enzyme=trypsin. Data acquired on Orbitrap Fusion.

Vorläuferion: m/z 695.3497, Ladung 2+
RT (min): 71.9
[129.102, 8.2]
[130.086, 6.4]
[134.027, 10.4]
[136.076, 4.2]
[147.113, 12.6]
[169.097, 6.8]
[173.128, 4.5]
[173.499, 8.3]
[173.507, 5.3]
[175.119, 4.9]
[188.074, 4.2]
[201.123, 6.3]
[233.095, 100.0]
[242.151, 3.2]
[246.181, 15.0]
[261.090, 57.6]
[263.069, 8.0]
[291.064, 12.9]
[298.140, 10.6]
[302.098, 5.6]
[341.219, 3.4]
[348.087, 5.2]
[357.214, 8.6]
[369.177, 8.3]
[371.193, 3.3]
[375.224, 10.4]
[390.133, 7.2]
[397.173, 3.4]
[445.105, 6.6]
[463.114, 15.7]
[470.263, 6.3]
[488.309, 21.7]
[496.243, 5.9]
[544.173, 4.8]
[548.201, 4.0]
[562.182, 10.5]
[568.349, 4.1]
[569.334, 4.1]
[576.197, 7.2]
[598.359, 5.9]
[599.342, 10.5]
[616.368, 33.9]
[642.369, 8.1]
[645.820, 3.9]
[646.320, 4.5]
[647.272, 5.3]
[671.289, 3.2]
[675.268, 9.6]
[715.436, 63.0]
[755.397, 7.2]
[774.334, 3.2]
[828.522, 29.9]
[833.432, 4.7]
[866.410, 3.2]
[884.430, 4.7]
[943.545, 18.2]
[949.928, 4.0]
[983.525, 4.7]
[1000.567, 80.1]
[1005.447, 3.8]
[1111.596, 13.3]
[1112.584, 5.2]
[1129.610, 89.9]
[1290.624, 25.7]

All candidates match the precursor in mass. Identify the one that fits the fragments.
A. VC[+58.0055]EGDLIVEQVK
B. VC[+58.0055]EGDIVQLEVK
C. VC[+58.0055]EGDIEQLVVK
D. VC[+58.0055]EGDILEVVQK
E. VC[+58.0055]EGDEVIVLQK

Option B: VC[+58.0055]EGDIVQLEVK.

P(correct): 0.99
Annotated peaks:
147.113 y1
246.181 y2
375.224 y3
488.309 y4
616.368 y5
715.436 y6
828.522 y7
943.545 y8
1000.567 y9
1129.610 y10
1290.624 y11
645.820 y11++
261.090 b2
390.133 b3
562.182 b5
675.268 b6
774.334 b7
129.102 y1-H2O
130.086 y1-NH3
357.214 y3-H2O
598.359 y5-H2O
599.342 y5-NH3
1111.596 y10-H2O
1112.584 y10-NH3
544.173 b5-H2O
233.095 a2
647.272 a6
242.151 internal QL
263.069 internal C[+58.0055]E-CO
291.064 internal C[+58.0055]E
302.098 internal EGD
341.219 internal IVQ
348.087 internal C[+58.0055]EG
371.193 internal QLE
463.114 internal C[+58.0055]EGD
470.263 internal VQLE
646.320 y11++ isotope